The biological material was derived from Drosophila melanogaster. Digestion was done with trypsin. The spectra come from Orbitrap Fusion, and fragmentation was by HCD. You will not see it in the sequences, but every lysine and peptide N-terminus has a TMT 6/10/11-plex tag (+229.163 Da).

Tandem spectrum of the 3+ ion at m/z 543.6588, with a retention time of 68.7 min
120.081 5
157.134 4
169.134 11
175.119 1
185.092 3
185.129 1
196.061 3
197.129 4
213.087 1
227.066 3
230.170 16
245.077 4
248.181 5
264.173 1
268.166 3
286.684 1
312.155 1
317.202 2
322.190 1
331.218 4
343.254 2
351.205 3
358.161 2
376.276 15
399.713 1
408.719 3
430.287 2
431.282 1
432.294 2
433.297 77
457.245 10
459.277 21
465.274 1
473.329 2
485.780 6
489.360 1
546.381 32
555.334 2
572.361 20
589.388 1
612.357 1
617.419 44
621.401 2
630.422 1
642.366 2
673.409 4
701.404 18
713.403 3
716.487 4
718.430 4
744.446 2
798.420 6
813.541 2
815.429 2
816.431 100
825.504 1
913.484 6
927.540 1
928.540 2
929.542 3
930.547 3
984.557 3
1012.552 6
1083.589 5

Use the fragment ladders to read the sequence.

The precursor is at m/z 543.6588, its charge is 3+, and its neutral mass is 1627.955 Da.

Starting from water plus a proton (19.018), the y series reads from the C-terminus:
y1 376.276: +357.258 = K(+229.16)
y2 433.297: +57.021 = G
y3 546.381: +113.084 = L/I
y4 617.419: +71.038 = A
y5 716.487: +99.068 = V
y6 813.541: +97.054 = P
Step from the last y ion to MH+: 815.42 = a gap (residues unknown)

The b series goes from the N-terminus, and its starting value is a proton (1.007):
b1 331.218: +330.211 = T with the terminal +229.16
b2 459.277: +128.059 = Q
b3 572.361: +113.084 = L/I
b4 701.404: +129.043 = E
b5 816.431: +115.027 = D
b6 913.484: +97.053 = P
b7 1012.552: +99.068 = V
b8 1083.589: +71.037 = A
Remaining mass between the last b ion and MH+ - H2O: 527.36 = a gap (residues unknown)

Record: peptide TQLEDPVALGK, matched; mass 1627.955 Da, calculated. These steps cannot tell L from I.

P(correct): 0.99
Annotation: 157.134 = internal AL-CO | 169.134 = internal PV-CO | 185.092 = internal DP-CO | 185.129 = internal AL | 197.129 = internal PV | 213.087 = internal DP | 227.066 = internal ED-H2O | 230.170 = cleaved tag | 245.077 = internal ED | 268.166 = internal PVA | 312.155 = internal DPV | 331.218 = b1 | 358.161 = internal LED | 376.276 = y1 | 431.282 = a2 | 433.297 = y2 | 459.277 = b2 | 546.381 = y3 | 555.334 = b3-NH3 | 572.361 = b3 | 617.419 = y4 | 673.409 = a4 | 701.404 = b4 | 716.487 = y5 | 798.420 = b5-H2O | 813.541 = y6 | 816.431 = b5 | 913.484 = b6 | 984.557 = a7 | 1012.552 = b7 | 1083.589 = b8